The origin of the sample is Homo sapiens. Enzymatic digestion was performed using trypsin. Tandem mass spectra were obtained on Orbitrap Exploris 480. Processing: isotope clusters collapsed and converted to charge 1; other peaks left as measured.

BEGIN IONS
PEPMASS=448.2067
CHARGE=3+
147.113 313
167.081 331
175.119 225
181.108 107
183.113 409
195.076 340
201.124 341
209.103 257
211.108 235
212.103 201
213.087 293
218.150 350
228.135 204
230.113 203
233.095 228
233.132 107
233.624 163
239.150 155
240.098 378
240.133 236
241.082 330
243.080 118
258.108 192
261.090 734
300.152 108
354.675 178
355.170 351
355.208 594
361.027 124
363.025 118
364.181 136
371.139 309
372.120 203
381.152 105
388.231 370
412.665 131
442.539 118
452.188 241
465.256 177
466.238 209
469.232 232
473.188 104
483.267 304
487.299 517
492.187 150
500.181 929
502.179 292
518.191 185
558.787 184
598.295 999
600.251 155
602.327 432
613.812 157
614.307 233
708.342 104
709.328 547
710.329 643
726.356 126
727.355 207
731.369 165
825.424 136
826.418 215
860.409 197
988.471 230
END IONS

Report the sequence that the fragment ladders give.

The 3+ precursor ion, m/z 448.2067, has neutral mass 1341.598 Da.

y ladder, starting at 19.018 for water plus a proton, read from the C-terminus:
y1 147.113: +128.095 = K
y2 218.150: +71.037 = A
y3 355.208: +137.058 = H
y4 483.267: +128.059 = Q
y5 598.295: +115.028 = perhaps D
y6 726.356: +128.061 = Q
y7 825.424: +99.068 = V
Taking the last y ion from MH+ leaves 517.18 = a gap of unknown composition

The b series is read from the N-terminus and starts from a proton (1.007):
b2 258.108: +257.101 = possibly A + W, or C(+57.02) + P, or E + Q (order not shown)
b4 518.191: +260.083 = possibly E + M (order not shown)

Together the steps give <257.101><260.083>VQ<115.028>QHAK, with each open stretch written as its mass.

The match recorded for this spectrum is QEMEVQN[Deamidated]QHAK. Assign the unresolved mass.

257.101 Da is QE, whose residues add up to 257.101.
260.083 Da is ME, whose residues add up to 260.083.
115.028 Da is N[Deamidated], whose residues add up to 115.027.
Total: 1341.598 Da calculated, 1341.598 Da from the precursor.

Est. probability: 99%
Peak assignments: 147.11 y1; 181.11 internal HA-CO; 201.12 y2-NH3; 209.10 internal HA; 218.15 y2; 228.14 internal VQ; 230.11 a2; 233.10 internal EM-CO; 233.62 y4-NH3(2+); 240.10 b2-H2O; 241.08 b2-NH3; 243.08 internal EM-H2O; 258.11 b2; 261.09 internal EM; 355.17 y6-NH3(2+); 355.21 y3; 371.14 b3-H2O; 372.12 b3-NH3; 381.15 internal N[Deamidated]QH; 452.19 internal N[Deamidated]QHA; 465.26 y4-H2O; 466.24 y4-NH3; 483.27 y4; 500.18 b4-H2O; 518.19 b4; 598.30 y5; 709.33 y6-NH3; 726.36 y6; 825.42 y7